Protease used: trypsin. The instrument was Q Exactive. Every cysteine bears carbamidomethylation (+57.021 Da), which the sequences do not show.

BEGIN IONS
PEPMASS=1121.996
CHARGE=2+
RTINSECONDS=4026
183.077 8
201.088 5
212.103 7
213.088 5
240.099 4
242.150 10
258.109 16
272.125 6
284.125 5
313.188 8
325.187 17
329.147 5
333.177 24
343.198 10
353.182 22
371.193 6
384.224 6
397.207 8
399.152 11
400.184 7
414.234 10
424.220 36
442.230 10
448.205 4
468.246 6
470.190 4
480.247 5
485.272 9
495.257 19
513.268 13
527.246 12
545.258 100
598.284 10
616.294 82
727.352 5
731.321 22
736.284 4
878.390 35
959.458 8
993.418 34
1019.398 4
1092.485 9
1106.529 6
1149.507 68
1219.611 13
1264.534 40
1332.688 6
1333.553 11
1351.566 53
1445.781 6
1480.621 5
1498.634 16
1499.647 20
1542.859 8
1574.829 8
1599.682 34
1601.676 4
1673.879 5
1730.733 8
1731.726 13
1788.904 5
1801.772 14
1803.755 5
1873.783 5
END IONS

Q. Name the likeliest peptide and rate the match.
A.
  EAGLAAMTFSN[Deamidated]GVDFDAPDGEK (high)

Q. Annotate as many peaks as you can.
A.
b2-H2O	183.077
b2	201.088
int(PD)	213.088
b3-H2O	240.099
int(AGL)	242.150
b3	258.109
int(N[Deamidated]GV)	272.125
int(DAP)	284.125
int(AGLA)	313.188
y3	333.177
a4	343.198
b4-H2O	353.182
b4	371.193
int(DAPD)	399.152
a5	414.234
b5-H2O	424.220
b5	442.230
y4	448.205
a6	485.272
b6-H2O	495.257
b6	513.268
y5-H2O	527.246
y5	545.258
y6-H2O	598.284
y6	616.294
b8-H2O	727.352
y7	731.321
y8	878.390
y9	993.418
y10	1092.485
y11	1149.507
y12	1264.534
y13-H2O	1333.553
y13	1351.566
y14-H2O	1480.621
y14	1498.634
y14 iso1	1499.647
y15	1599.682
y16	1730.733
y16 iso1	1731.726
y17	1801.772

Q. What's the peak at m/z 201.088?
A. The peak at m/z 201.088 is assigned to b2, which represents the first 2 residues (EA), charge 1+.

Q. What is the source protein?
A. PTS fructose transporter subunit IIC (fruA, A0A0B7GV04, Treponema phagedenis), residues 75 to 96.